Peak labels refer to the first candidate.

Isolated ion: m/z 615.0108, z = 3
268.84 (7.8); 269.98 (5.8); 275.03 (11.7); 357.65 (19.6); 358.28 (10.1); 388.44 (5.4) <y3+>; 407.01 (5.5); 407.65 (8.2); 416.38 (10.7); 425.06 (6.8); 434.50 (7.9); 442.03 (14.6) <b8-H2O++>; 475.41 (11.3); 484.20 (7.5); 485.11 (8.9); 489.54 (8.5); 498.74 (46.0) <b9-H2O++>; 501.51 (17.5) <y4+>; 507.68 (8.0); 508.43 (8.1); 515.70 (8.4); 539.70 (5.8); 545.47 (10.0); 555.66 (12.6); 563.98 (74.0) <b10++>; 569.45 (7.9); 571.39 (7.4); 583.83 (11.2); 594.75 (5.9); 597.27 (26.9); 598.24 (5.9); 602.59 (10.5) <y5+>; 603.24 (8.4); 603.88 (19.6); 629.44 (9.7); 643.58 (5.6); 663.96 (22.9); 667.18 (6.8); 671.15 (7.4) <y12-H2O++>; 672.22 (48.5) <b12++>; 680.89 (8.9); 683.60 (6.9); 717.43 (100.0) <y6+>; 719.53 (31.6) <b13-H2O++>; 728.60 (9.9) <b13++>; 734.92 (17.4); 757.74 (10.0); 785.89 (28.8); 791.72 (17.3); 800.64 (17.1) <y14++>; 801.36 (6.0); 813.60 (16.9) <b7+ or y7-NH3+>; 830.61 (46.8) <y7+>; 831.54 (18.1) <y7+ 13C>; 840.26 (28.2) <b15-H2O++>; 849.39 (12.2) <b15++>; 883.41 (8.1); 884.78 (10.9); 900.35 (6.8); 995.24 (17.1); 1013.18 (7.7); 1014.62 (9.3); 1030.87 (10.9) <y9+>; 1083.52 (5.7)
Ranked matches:
#1 DQLQQSLSLIDTLLQK	0.99
Theoretical neutral mass: 1842.0098 Da
Residues the ladder does not order: D1-Q2, L3-L7, S8-L9, L14-Q15

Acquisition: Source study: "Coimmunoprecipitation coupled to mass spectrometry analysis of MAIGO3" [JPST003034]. Source species: Arabidopsis thaliana. Proteins were proteolysed with trypsin. Spectra from LTQ Orbitrap. Fragment masses are of low resolution, good to about 0.5 m/z.